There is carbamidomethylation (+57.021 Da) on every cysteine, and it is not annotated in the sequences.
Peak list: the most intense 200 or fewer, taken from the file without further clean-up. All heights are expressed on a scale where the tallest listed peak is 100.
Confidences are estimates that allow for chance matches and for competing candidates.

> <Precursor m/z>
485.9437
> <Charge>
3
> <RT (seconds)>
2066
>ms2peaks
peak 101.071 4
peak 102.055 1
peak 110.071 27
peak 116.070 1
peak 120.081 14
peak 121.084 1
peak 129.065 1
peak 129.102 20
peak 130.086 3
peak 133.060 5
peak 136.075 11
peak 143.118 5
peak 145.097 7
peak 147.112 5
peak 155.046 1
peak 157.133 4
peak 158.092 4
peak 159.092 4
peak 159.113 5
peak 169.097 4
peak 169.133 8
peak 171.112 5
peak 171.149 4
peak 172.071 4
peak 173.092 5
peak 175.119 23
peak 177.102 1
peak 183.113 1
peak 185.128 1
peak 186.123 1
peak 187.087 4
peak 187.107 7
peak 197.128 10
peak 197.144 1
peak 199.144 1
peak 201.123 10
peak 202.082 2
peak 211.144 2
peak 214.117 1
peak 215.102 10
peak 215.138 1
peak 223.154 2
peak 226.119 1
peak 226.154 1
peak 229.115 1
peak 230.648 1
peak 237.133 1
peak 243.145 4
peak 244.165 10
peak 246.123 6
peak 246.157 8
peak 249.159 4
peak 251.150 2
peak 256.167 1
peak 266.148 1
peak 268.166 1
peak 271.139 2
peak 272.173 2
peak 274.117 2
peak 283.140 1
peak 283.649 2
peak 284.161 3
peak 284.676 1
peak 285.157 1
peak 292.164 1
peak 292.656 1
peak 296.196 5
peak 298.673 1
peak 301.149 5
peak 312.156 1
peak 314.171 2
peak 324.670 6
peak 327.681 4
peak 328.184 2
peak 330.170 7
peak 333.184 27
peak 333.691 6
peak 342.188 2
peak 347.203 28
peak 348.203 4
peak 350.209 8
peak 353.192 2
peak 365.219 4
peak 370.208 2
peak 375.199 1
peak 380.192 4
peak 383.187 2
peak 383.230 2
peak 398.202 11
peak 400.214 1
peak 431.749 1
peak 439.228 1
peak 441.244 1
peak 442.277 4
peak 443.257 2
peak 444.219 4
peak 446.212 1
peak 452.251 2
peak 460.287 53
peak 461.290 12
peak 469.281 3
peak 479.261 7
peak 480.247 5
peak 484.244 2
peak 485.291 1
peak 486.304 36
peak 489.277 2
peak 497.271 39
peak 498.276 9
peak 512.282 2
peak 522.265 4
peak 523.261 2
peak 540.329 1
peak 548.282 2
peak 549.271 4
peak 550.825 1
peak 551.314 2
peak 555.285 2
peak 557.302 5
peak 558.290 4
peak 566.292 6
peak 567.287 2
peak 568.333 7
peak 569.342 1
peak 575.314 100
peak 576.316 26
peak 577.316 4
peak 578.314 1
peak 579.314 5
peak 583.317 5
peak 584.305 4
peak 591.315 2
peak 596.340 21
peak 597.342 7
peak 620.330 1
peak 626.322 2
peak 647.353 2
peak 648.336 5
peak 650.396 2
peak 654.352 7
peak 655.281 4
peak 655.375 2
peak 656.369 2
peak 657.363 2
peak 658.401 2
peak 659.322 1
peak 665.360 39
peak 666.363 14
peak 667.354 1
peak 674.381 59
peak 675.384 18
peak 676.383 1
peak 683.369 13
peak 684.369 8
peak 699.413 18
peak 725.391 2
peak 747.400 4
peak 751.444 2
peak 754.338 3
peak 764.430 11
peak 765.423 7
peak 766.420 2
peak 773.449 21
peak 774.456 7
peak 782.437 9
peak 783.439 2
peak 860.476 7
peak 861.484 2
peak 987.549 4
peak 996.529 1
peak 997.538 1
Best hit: VPVSNVSVVDLTAR
Estimated confidence: 95%
Modifications: none; Elemental formula: C63H110N18O21; Monoisotopic mass: 1454.8093 Da; Matched intensity: 62%; Bond coverage: 12 of 13; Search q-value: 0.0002; Order not fixed by the main ion series: V1-P2
Fragment ions: internal-TA-CO = 145.10; y1-NH3 = 158.09; internal-VS-CO = 159.11; internal-VS-H2O = 169.10; a2 = 169.13; internal-VV-CO = 171.15; internal-TA = 173.09; y1 = 175.12; internal-NV-CO = 186.12; internal-VS = 187.11; b2 = 197.13; internal-VV = 199.14; internal-SN = 202.08; internal-NV = 214.12; internal-VD = 215.10; internal-LT = 215.14; y4++ = 230.65; y2 = 246.16; internal-PVS-H2O = 266.15; internal-VSN-H2O = 283.14; internal-PVS = 284.16; b3 = 296.20; internal-VSN = 301.15; internal-VVD = 314.17; internal-VDL = 328.18; y3 = 347.20; y3 isotope = 348.20; b4-H2O = 365.22; b4 = 383.23; internal-PVSN = 398.20; y4-H2O = 442.28; y4-NH3 = 443.26; y4 = 460.29; y4 isotope = 461.29; b5-H2O = 479.26; b5-NH3 = 480.25; b5 = 497.27; b5 isotope = 498.28; y5-H2O = 557.30; y5-NH3 = 558.29; y5 = 575.31; y5 isotope = 576.32; y5 2nd isotope = 577.32; y5 3rd isotope = 578.31; b6-NH3 = 579.31; internal-PVSNVS = 584.31; b6 = 596.34; b6 isotope = 597.34; a7 = 655.38; y6-H2O = 656.37; b7-H2O = 665.36; b7-H2O isotope = 666.36; y6 = 674.38; y6 isotope = 675.38; y6 2nd isotope = 676.38; b7 = 683.37; b7 isotope = 684.37; b8-H2O = 764.43; y7 = 773.45; y7 isotope = 774.46; b8 = 782.44; b8 isotope = 783.44; y8 = 860.48; y8 isotope = 861.48; b10 = 996.53; b10 isotope = 997.54

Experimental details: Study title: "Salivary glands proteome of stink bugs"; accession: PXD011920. Recorded for this sample: material: salivary glands (mature females); extract: soluble protein, trypsin digest. Digestion protease: trypsin. What were the spectra measured on? Q Exactive Plus.